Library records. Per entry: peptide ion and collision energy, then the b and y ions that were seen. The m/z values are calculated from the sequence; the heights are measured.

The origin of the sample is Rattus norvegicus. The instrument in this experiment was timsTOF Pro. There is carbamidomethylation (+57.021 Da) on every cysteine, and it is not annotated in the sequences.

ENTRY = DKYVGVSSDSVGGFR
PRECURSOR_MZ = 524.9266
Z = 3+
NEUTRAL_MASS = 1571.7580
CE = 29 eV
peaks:
(1067.512 38) = y11, (1038.474 31) = b10,
(1010.490 15) = y10, (951.442 22) = b9,
(911.422 22) = y9, (836.415 6) = b8,
(824.390 27) = y8, (749.383 52) = b7,
(737.358 29) = y7, (665.325 100) = y13++,
(662.351 50) = b6, (622.331 96) = y6,
(563.282 69) = b5, (535.299 57) = y5,
(506.261 34) = b4, (476.225 33) = b9++,
(436.230 69) = y4, (407.193 36) = b3,
(379.209 47) = y3, (244.129 49) = b2

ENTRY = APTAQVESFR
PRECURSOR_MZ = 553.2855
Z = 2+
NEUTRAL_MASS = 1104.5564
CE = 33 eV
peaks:
(1034.526 17) = y9, (937.474 75) = y8,
(836.426 14) = y7, (784.384 15) = b8,
(765.389 82) = y6, (637.330 100) = y5,
(568.309 14) = b6, (538.262 49) = y4,
(469.241 19) = b5, (409.219 35) = y3,
(341.182 19) = b4, (322.187 24) = y2,
(270.145 10) = b3

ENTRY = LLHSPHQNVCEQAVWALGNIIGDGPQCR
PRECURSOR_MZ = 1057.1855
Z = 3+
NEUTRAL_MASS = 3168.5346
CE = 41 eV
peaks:
(1613.785 32) = b14, (1370.685 18) = y13,
(1315.621 8) = b11, (1277.137 31) = b23++,
(1219.624 76) = b22++, (1191.113 53) = b21++,
(1186.579 34) = b10, (1186.563 39) = y11,
(1134.571 35) = b20++, (1129.542 16) = y10,
(1026.548 16) = b9, (1021.007 34) = b18++,
(992.497 82) = b17++, (992.489 59) = y18++,
(935.954 81) = b16++, (902.415 34) = y8,
(900.436 50) = b15++, (813.437 51) = b7,
(807.396 100) = b14++, (789.331 59) = y7,
(732.309 55) = y6, (685.378 53) = b6,
(617.282 43) = y5, (560.261 53) = y4

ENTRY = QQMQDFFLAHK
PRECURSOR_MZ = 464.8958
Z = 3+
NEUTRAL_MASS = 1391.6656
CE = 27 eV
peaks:
(877.457 17) = y7, (778.319 19) = b6,
(762.430 31) = y6, (631.250 27) = b5,
(623.787 41) = b10++, (615.361 55) = y5,
(503.261 35) = y8++, (468.293 100) = y4,
(355.209 21) = y3